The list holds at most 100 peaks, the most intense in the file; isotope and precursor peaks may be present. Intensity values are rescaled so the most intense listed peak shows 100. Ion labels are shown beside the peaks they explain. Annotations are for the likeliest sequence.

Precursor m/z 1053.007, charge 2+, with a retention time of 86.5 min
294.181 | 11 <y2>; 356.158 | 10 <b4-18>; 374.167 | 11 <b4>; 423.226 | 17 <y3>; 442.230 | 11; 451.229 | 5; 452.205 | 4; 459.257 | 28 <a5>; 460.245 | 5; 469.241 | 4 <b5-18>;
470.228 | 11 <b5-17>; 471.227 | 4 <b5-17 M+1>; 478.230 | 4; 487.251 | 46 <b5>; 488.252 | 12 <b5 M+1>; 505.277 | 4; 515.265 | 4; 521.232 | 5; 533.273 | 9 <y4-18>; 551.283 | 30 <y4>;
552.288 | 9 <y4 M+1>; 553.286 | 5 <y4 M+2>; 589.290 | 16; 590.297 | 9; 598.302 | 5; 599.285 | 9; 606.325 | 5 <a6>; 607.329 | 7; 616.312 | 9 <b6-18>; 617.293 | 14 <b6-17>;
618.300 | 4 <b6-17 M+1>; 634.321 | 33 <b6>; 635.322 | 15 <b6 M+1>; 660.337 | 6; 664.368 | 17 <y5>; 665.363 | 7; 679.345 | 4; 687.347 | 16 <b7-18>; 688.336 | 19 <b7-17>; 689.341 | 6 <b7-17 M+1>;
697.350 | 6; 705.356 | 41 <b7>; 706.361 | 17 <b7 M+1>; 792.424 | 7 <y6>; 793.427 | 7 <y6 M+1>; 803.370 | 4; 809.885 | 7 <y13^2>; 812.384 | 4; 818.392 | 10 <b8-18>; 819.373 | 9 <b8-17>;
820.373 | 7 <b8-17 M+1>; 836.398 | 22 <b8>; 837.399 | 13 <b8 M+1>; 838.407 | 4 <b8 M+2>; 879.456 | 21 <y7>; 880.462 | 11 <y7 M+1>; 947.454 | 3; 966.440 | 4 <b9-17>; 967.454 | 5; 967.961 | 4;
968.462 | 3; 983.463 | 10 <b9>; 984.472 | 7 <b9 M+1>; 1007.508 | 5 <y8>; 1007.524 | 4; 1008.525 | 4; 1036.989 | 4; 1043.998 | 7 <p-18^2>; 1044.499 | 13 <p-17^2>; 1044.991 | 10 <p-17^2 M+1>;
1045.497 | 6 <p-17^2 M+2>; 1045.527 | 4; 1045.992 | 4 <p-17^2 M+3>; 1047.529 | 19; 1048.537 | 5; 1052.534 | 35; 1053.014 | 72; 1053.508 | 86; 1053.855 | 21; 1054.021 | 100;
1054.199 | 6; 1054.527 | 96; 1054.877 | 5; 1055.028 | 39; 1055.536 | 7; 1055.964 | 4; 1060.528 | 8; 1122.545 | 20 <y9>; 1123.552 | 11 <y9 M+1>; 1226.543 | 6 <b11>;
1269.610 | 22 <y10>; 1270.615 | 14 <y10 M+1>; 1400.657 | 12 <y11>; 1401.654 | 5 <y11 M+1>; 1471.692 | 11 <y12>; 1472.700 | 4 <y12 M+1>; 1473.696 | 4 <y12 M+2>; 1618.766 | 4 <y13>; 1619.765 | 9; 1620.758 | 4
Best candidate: ATSNIFAMFDQSQIQEFK (prob. 0.99)
Mods: none; Elemental formula: C94H141N23O30S; Calculated mass: 2103.9935 Da; Backbone bonds with an ion: 13 of 17; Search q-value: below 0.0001; Neutral mass: 2103.999 Da

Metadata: This sample is of Adineta vaga origin. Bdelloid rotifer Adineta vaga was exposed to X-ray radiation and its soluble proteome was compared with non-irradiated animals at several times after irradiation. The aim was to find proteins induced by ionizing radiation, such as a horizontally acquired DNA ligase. Sample conditions: material: whole animal soluble protein extract. Proteins were cut into peptides with trypsin. Instrument used: timsTOF Pro.